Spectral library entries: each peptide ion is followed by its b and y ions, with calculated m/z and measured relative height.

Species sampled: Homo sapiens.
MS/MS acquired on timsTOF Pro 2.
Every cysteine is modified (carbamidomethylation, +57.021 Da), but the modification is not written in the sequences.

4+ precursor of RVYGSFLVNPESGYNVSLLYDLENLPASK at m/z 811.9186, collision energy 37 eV
BEGIN PEAKS
[234.14, 70.9] [y(2)];
[402.23, 100.0] [y(4)];
[412.23, 53.0] [b(7)++];
[461.76, 88.0] [b(8)++];
[515.32, 86.6] [y(5)];
[563.29, 85.1] [b(5)];
[575.29, 95.5] [y(10)++];
[629.36, 76.9] [y(6)];
[710.36, 60.4] [b(6)];
[758.40, 90.3] [y(7)];
[823.45, 78.4] [b(7)];
[842.41, 79.8] [b(15)++];
[871.49, 51.5] [y(8)];
[891.94, 14.9] [b(16)++];
[922.51, 45.5] [b(8)];
[986.52, 64.9] [y(9)];
[992.01, 40.3] [y(18)++];
[1036.56, 41.0] [b(9)];
[1105.05, 88.8] [y(20)++];
[1149.58, 53.0] [y(10)];
[1187.59, 19.4] [b(21)++];
[1462.78, 23.9] [y(13)]
END PEAKS

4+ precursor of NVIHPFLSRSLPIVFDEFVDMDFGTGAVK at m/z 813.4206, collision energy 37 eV
BEGIN PEAKS
[317.22, 30.4] [y(3)];
[463.23, 52.6] [y(9)++];
[464.26, 28.6] [b(4)];
[475.29, 57.1] [y(5)];
[520.74, 39.5] [y(10)++];
[532.31, 44.0] [y(6)];
[570.27, 58.3] [y(11)++];
[576.32, 35.7] [b(10)++];
[632.86, 48.1] [b(11)++];
[679.38, 100.0] [y(7)];
[681.39, 58.6] [b(12)++];
[708.33, 21.8] [y(13)++];
[708.38, 28.2] [b(6)];
[737.93, 83.8] [b(13)++];
[787.46, 42.1] [b(14)++];
[794.40, 67.3] [y(8)];
[861.00, 22.6] [b(15)++];
[908.50, 25.6] [b(8)];
[918.51, 61.7] [b(16)++];
[925.44, 21.1] [y(9)];
[983.03, 38.0] [b(17)++];
[1040.47, 46.6] [y(10)];
[1056.57, 27.8] [b(18)++];
[1106.10, 37.2] [b(19)++];
[1139.54, 44.4] [y(11)];
[1151.63, 22.9] [b(10)];
[1163.62, 25.6] [b(20)++];
[1264.72, 30.8] [b(11)];
[1286.61, 51.1] [y(12)];
[1415.65, 3.4] [y(13)];
[1503.25, 16.9] [b(27)++]
END PEAKS

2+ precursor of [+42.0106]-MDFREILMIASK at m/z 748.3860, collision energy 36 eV
BEGIN PEAKS
[234.14, 100.0] [y(2)];
[305.18, 51.2] [y(3)];
[418.27, 49.4] [y(4)];
[549.31, 44.2] [y(5)];
[662.39, 46.5] [y(6)];
[721.30, 16.9] [b(5)];
[834.38, 15.7] [b(6)];
[904.52, 6.4] [y(8)];
[947.47, 49.4] [b(7)];
[1060.62, 27.9] [y(9)];
[1078.51, 36.6] [b(8)];
[1191.59, 50.0] [b(9)];
[1262.63, 53.5] [b(10)];
[1349.66, 29.1] [b(11)]
END PEAKS

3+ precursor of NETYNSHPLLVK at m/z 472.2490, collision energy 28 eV
BEGIN PEAKS
[244.09, 50.9] [b(2)];
[285.20, 64.9] [y(5)++];
[359.27, 39.9] [y(3)];
[397.25, 56.6] [y(7)++];
[454.27, 55.3] [y(8)++];
[535.80, 61.9] [y(9)++];
[569.40, 100.0] [y(5)];
[706.46, 36.8] [y(6)];
[793.49, 35.1] [y(7)];
[907.54, 29.0] [y(8)];
[1070.60, 48.2] [y(9)]
END PEAKS

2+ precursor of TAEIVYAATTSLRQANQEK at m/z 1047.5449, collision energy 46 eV
BEGIN PEAKS
[415.22, 78.8] [b(4)];
[514.29, 61.1] [b(5)];
[748.39, 92.0] [b(7)];
[819.42, 100.0] [b(8)];
[920.47, 39.8] [b(9)];
[1073.57, 94.7] [y(9)]
END PEAKS

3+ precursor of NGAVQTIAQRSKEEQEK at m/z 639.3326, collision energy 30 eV
BEGIN PEAKS
[243.11, 52.4] [b(3)];
[404.21, 29.1] [y(3)];
[533.26, 42.8] [y(4)];
[616.82, 52.4] [y(10)++];
[723.88, 40.2] [y(12)++];
[787.91, 100.0] [y(13)++];
[837.44, 63.5] [y(14)++];
[1232.62, 54.5] [y(10)]
END PEAKS

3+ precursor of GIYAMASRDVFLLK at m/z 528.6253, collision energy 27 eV
BEGIN PEAKS
[260.20, 33.7] [y(2)];
[489.29, 19.4] [y(8)++];
[520.35, 14.7] [y(4)];
[524.81, 8.6] [y(9)++];
[590.33, 28.4] [y(10)++];
[619.42, 32.1] [y(5)];
[625.85, 33.1] [y(11)++];
[694.32, 20.5] [b(7)];
[707.38, 100.0] [y(12)++];
[734.44, 10.6] [y(6)];
[965.45, 4.3] [b(9)];
[1048.61, 11.0] [y(9)];
[1179.66, 18.4] [y(10)]
END PEAKS

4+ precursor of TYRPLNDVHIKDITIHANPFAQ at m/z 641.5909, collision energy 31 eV
BEGIN PEAKS
[421.22, 70.1] [b(3)];
[462.23, 44.8] [y(4)];
[548.78, 56.9] [b(9)++];
[605.32, 90.2] [b(10)++];
[631.36, 87.9] [b(5)];
[726.88, 39.6] [b(12)++];
[734.40, 76.4] [y(13)++];
[745.40, 44.3] [b(6)];
[783.43, 100.0] [b(13)++];
[860.43, 24.7] [b(7)];
[890.49, 64.4] [b(15)++];
[959.49, 8.0] [b(8)];
[994.54, 58.1] [b(17)++];
[1051.56, 54.6] [b(18)++];
[1096.55, 28.7] [b(9)];
[1209.64, 32.2] [b(10)]
END PEAKS

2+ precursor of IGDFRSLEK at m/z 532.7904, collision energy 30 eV
BEGIN PEAKS
[276.16, 34.4] [y(2)];
[286.14, 18.4] [b(3)];
[389.24, 14.1] [y(3)];
[433.21, 24.1] [b(4)];
[476.27, 41.6] [y(4)];
[589.31, 23.1] [b(5)];
[632.37, 24.4] [y(5)];
[676.34, 20.0] [b(6)];
[779.44, 45.0] [y(6)];
[789.43, 52.2] [b(7)];
[894.47, 35.9] [y(7)];
[918.47, 57.8] [b(8)];
[951.49, 100.0] [y(8)]
END PEAKS

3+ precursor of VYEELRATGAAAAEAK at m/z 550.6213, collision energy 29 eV
BEGIN PEAKS
[218.15, 30.8] [y(2)];
[347.19, 19.4] [y(3)];
[392.18, 18.2] [b(3)];
[418.23, 33.9] [y(4)];
[489.27, 23.4] [y(5)];
[508.78, 10.5] [y(11)++];
[545.78, 6.0] [b(10)++];
[560.30, 34.5] [y(6)];
[565.32, 30.8] [y(12)++];
[581.30, 32.2] [b(11)++];
[629.84, 29.1] [y(13)++];
[631.34, 42.6] [y(7)];
[688.36, 39.9] [y(8)];
[694.36, 100.0] [y(14)++];
[775.89, 59.9] [y(15)++];
[789.41, 12.2] [y(9)];
[860.45, 16.5] [y(10)];
[861.45, 9.9] [b(7)];
[1016.55, 13.4] [y(11)];
[1090.55, 10.3] [b(10)];
[1258.68, 1.9] [y(13)];
[1550.78, 1.9] [y(15)]
END PEAKS

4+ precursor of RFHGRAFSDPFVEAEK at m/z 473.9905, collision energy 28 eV
BEGIN PEAKS
[347.19, 50.7] [y(3)];
[363.20, 46.0] [b(6)++];
[410.22, 29.2] [y(7)++];
[436.74, 81.8] [b(7)++];
[441.24, 26.8] [b(3)];
[476.24, 44.7] [y(4)];
[480.25, 42.4] [b(8)++];
[498.26, 8.3] [b(4)];
[537.77, 100.0] [b(9)++];
[575.30, 43.7] [y(5)];
[586.29, 69.2] [b(10)++];
[659.83, 33.4] [b(11)++];
[722.37, 37.4] [y(6)];
[819.42, 12.9] [y(7)];
[959.50, 17.9] [b(8)]
END PEAKS